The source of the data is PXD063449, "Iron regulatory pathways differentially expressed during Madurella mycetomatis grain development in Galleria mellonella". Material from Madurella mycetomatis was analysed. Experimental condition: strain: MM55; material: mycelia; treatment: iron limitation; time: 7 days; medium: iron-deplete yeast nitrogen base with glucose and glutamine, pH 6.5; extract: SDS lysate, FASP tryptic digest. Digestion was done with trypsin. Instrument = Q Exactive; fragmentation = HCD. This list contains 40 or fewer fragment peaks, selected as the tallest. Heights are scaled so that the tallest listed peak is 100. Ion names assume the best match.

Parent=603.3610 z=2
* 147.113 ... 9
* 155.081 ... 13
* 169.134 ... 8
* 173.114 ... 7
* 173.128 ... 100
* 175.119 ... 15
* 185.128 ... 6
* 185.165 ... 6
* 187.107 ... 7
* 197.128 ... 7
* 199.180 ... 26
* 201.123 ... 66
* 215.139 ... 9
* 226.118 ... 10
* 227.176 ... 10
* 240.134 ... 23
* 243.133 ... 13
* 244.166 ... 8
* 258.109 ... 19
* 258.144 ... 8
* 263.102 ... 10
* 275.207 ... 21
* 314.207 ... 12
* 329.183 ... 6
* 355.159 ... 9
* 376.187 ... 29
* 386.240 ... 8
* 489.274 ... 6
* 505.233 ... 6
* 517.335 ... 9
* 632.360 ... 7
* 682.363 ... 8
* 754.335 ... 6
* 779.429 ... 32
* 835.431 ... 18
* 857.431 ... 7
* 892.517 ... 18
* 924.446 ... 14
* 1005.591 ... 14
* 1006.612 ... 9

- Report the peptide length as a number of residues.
  The peptide has 10 residues.

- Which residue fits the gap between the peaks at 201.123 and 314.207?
  Peak-to-peak difference 113.084; matches leucine or isoleucine (L/I), residue mass 113.084.

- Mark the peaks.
  a2 173.128, b2 201.123, y6 779.429, int IFD 376.187, int II-CO 199.180, int EK-H2O 240.134, y2 275.207, y7 892.517, y8 1005.591, int LE 243.133, b3 314.207, int FD 263.102, int II 227.176, y4 517.335, int LE-CO 215.139, y1 147.113, y3-H2O 386.240, int EK 258.144, y5 632.360, int FDLE 505.233, int IIFD 489.274

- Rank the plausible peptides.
  SIIIFDLEKK
Estimated confidence: very high